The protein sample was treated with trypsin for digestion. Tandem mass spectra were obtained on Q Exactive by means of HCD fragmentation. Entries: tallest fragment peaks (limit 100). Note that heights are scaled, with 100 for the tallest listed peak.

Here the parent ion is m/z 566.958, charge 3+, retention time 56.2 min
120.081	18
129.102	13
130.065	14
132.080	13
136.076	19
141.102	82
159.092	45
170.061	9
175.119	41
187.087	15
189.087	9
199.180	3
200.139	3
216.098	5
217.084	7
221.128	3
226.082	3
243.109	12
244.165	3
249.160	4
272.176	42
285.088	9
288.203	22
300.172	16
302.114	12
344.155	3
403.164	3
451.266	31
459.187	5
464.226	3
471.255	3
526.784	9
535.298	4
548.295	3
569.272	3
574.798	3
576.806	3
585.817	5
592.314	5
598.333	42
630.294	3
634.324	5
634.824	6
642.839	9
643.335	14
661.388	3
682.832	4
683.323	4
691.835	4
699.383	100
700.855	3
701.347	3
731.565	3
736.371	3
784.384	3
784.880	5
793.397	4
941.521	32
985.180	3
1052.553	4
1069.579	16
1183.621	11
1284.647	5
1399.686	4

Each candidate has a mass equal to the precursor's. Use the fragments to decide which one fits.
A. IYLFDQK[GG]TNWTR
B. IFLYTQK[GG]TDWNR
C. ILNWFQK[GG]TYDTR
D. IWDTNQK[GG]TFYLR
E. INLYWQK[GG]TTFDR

Option D. How many b and y ions does each candidate match? 2 for A, 2 for B, 2 for C, 15 for D and 3 for E.

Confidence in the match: 99%
Assigned peaks: 699.383 = y5; 159.092 = immonium W; 598.333 = y4; 272.176 = a2; 175.119 = y1; 941.521 = y6; 451.266 = y3; 288.203 = y2; 136.076 = immonium Y; 120.081 = immonium F; 1069.579 = y7; 300.172 = b2; 243.109 = internal-NQ; 302.114 = internal-WD; 1183.621 = y8; 526.784 = y7-17^2; 642.839 = y9^2; 189.087 = internal-DT-28; 217.084 = internal-DT; 634.824 = y9-17^2 iso1; 592.314 = y8^2; 634.324 = y9-17^2; 216.098 = internal-TN; 784.880 = y11-17^2; 459.187 = internal-DTNQ; 793.397 = y11^2; 535.298 = y7^2; 1052.553 = y7-17; 1399.686 = y10; 691.835 = y10-17^2; 630.294 = b5; 784.384 = y11-18^2; 403.164 = internal-WDT; 344.155 = internal-TNQ